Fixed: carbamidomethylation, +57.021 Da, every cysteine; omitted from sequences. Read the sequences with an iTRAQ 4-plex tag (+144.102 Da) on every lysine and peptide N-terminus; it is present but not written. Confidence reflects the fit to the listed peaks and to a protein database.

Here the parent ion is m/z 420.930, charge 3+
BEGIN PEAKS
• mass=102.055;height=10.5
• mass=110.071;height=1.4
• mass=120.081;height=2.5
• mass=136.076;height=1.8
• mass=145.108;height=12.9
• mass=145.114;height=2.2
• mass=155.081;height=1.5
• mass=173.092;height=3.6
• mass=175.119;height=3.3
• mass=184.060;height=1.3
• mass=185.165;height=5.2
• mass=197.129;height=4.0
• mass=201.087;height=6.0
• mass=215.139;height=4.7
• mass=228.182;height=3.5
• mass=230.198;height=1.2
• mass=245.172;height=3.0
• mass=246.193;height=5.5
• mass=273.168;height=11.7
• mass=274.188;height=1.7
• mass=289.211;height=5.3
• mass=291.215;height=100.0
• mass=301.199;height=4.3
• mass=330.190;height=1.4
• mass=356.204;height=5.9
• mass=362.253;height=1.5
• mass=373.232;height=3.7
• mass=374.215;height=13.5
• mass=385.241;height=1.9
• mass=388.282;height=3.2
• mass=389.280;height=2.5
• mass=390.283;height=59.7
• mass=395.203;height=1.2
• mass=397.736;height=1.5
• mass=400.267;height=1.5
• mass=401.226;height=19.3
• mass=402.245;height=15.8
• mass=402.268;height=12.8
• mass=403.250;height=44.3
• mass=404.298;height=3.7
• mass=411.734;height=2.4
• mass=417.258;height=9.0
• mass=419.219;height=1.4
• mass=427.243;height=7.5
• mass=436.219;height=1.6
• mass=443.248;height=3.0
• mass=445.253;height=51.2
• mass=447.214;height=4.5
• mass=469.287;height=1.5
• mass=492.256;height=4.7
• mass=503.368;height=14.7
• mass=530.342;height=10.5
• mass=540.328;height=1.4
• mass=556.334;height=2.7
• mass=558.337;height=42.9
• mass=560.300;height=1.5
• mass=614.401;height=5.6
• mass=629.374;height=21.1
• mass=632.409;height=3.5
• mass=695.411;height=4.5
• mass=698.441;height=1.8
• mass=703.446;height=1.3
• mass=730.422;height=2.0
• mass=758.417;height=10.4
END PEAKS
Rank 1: QTALAELVK
P(correct): 99%
Other possibilities: none
Modified residues: only the fixed ones; Calculated monoisotopic mass: 1259.7693 Da; Intensity explained: 68%; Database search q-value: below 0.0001; Protein match: Albumin (Alb, P07724); Residues: 550-558; Order not shown by the fragments: none
Fragment ions: 291.215 y_1; 390.283 y_2; 503.368 y_3; 632.409 y_4; 703.446 y_5; 273.168 b_1; 374.215 b_2; 445.253 b_3; 558.337 b_4; 629.374 b_5; 758.417 b_6; 274.188 y_1-NH3; 614.401 y_4-H2O; 356.204 b_2-H2O; 427.243 b_3-H2O; 540.328 b_4-H2O; 245.172 a_1; 417.258 a_3; 530.342 a_4; 730.422 a_6; 155.081 internal-TA-H2O; 173.092 internal-TA; 201.087 internal-AE; 102.055 immonium E; 145.108 whole tag

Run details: The sample originates from Mus musculus. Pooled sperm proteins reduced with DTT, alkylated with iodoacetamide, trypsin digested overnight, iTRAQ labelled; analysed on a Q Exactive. Sample details: material: sperm; itraq mix: Cmtm4 knockout and wild type. The digestion used trypsin. The experiment used Q Exactive as its mass spectrometer.